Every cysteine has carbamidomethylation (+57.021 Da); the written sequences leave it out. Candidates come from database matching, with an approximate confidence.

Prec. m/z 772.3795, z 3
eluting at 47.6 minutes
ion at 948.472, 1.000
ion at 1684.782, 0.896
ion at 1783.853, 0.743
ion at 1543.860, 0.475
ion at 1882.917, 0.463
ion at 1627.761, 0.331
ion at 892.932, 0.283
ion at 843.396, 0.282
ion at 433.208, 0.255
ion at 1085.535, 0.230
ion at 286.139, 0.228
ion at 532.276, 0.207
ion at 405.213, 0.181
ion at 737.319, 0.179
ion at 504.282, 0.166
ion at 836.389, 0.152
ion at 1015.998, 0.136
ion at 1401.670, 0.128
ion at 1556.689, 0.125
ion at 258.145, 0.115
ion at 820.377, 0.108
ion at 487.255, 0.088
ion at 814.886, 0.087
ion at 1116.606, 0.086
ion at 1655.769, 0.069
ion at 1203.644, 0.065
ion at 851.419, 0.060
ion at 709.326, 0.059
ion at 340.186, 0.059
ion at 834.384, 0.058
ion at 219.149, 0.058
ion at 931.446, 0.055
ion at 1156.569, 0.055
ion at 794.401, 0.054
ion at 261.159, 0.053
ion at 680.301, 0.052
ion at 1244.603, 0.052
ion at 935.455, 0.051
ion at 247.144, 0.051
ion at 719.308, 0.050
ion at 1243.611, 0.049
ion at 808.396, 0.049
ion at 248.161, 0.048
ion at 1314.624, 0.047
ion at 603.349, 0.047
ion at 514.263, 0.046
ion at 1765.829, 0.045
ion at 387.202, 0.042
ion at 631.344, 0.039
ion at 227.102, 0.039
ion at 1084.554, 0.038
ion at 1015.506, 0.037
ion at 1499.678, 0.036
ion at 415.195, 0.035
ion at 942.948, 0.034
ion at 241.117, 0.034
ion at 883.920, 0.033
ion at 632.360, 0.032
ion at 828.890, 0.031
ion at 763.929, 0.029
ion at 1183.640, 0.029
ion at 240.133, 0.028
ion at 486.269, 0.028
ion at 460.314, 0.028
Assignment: N[+0.9840]GLFVVGPESASAHPGPACYRK (confidence 85%); or none of these (confidence 15%)
Modifications: deamidation on N1 | Monoisotopic mass: 2314.1165 Da | Error: +0.1 ppm | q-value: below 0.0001 | Source protein: 5-oxoprolinase (SMACR_03136, A0A8S8ZXX1) | Position in protein: 395-416 | Observed mass: 2314.117 Da | Order taken from the database: N1-L3, P8-E9, P17-K22
Assigned peaks:
| m/z | ion |
|---|---|
| 219.149 | int FV-CO |
| 227.102 | int PE |
| 247.144 | int FV |
| 258.145 | a3 |
| 261.159 | int LF |
| 286.139 | b3 |
| 405.213 | a4 |
| 415.195 | b4-H2O |
| 433.208 | b4 |
| 504.282 | a5 |
| 514.263 | b5-H2O |
| 532.276 | b5 |
| 603.349 | a6 |
| 631.344 | b6 |
| 794.401 | y6 |
| 834.384 | y7-NH3 |
| 851.419 | y7 |
| 883.920 | y17-NH3 2+ |
| 931.446 | y8-NH3 |
| 948.472 | y8 |
| 1015.506 | y19 2+ |
| 1085.535 | y9 |
| 1156.569 | y10 |
| 1243.611 | y11 |
| 1244.603 | y11 iso1 |
| 1314.624 | y12 |
| 1401.670 | y13 |
| 1627.761 | y15 |
| 1684.782 | y16 |
| 1765.829 | y17-H2O |
| 1783.853 | y17 |
| 1882.917 | y18 |

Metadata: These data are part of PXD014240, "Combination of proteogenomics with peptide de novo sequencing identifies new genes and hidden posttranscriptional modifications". Taxon: Sordaria macrospora. The sample: strain: R19027 (wild type); genotype: wild type; genome: PRJNA391581; material: mycelium; time: 7 days; medium: BMM liquid medium; method: trypsin digestion, pH 8. The proteins were cleaved with trypsin.